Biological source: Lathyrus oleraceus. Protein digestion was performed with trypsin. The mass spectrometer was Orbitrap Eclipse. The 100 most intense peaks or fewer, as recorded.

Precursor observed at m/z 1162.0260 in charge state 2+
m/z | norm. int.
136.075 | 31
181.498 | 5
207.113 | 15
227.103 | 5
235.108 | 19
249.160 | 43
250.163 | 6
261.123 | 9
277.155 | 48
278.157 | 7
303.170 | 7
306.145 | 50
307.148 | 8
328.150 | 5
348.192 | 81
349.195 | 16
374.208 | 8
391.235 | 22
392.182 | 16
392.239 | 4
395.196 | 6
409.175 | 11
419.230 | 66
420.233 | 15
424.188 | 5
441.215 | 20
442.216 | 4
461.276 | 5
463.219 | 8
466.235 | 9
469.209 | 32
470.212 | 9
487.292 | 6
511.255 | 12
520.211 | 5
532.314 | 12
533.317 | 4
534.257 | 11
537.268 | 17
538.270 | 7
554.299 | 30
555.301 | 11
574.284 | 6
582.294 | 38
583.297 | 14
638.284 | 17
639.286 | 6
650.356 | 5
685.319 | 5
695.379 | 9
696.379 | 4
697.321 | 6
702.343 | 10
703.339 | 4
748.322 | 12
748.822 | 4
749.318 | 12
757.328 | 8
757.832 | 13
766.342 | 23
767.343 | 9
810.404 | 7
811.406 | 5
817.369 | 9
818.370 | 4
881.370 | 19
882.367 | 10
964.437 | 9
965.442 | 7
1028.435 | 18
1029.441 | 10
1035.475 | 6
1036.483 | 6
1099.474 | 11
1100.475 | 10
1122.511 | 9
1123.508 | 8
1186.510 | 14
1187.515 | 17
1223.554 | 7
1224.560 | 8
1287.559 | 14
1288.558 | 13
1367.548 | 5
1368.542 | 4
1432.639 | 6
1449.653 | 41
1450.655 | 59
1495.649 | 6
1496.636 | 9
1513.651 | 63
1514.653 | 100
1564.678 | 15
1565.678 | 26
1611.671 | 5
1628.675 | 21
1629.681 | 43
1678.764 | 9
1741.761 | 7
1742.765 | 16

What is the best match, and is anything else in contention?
{"IYAAYIDPETSAFDQTQM(+15.99)DK": "very strong, 99%"}

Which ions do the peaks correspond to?
409.175 y3, 638.284 y5, 766.342 y6, 881.370 y7, 1028.435 y8, 1099.474 y9, 1186.510 y10, 1287.559 y11, 1513.651 y13, 757.328 y13 2+, 1628.675 y14, 1741.761 y15, 277.155 b2, 348.192 b3, 419.230 b4, 582.294 b5, 695.379 b6, 810.404 b7, 520.211 y4-NH3, 574.284 y5-CH4SO, 702.343 y6-CH4SO, 749.318 y6-NH3, 817.369 y7-CH4SO, 964.437 y8-CH4SO, 1035.475 y9-CH4SO, 1122.511 y10-CH4SO, 1223.554 y11-CH4SO, 1449.653 y13-CH4SO, 1495.649 y13-H2O, 1496.636 y13-NH3, 1564.678 y14-CH4SO, 249.160 a2, 391.235 a4, 554.299 a5, 207.113 internal YA-CO, 227.103 internal PE, 235.108 internal YA, 306.145 internal YAA, 328.150 internal PET, 392.182 internal YID, 463.219 internal AYID, 469.209 internal YAAY, 136.075 Y immonium, 250.163 a2 13C, 278.157 b2 13C, 307.148 internal YAA 13C, 349.195 b3 13C, 392.239 a4 13C, 420.233 b4 13C, 470.212 internal YAAY 13C, 555.301 a5 13C, 583.297 b5 13C, 639.286 y5 13C, 696.379 b6 13C, 757.832 y13 2+ 13C, 767.343 y6 13C, 811.406 b7 13C, 818.370 y7-CH4SO 13C, 882.367 y7 13C, 965.442 y8-CH4SO 13C, 1029.441 y8 13C, 1036.483 y9-CH4SO 13C, 1100.475 y9 13C, 1123.508 y10-CH4SO 13C, 1187.515 y10 13C, 1224.560 y11-CH4SO 13C, 1288.558 y11 13C, 1450.655 y13-CH4SO 13C, 1514.653 y13 13C, 1565.678 y14-CH4SO 13C

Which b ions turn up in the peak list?
b2, b3, b4, b5, b6 and b7.

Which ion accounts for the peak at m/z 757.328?
m/z 757.328 is identified as y13 2+, representing the last 13 residues (PETSAFDQTQMDK), charge 2+.